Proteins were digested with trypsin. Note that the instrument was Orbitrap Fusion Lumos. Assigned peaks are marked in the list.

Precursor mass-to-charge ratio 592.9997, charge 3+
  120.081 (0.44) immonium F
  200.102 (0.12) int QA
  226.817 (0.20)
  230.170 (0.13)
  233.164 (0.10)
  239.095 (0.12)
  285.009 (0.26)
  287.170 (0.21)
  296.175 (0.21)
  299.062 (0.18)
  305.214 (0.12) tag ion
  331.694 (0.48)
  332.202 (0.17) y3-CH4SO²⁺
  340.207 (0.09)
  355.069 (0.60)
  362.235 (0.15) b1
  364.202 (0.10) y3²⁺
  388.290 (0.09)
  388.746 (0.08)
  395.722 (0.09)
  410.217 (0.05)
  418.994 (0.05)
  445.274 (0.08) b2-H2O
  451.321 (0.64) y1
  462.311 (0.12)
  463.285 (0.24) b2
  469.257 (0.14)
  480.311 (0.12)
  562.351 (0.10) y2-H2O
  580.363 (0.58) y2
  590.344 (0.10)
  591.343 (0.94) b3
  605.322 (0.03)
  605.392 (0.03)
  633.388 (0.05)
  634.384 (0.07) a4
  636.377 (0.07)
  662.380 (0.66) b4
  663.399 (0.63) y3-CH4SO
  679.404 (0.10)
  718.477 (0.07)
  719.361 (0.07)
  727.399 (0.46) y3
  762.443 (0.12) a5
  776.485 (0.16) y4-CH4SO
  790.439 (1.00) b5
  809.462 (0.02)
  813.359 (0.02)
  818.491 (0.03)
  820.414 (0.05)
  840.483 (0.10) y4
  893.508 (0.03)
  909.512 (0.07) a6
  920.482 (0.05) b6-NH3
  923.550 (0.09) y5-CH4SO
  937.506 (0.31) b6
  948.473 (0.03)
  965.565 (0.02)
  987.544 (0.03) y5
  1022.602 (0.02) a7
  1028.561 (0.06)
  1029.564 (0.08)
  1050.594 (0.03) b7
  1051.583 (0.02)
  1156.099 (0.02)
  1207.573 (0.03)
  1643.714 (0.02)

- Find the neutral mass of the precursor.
  Neutral mass = 3 × (m/z − 1.00728) = 1775.977 Da.

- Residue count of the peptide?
  Its length is 10 residues.

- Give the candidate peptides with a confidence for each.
  (tmtpro)-GTQAQFIM(ox)EK(tmtpro)
Conf.: almost certain, 99%

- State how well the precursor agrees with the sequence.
  Calculated m/z 592.9985 implies an error of +2.0 ppm.

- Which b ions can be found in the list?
  b1, b2, b3, b4, b5, b6 and b7.

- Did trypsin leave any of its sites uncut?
  None present.

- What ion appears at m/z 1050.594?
  Peak at m/z 1050.594, assigned b7: the first 7 residues (GTQAQFI), charge 1+.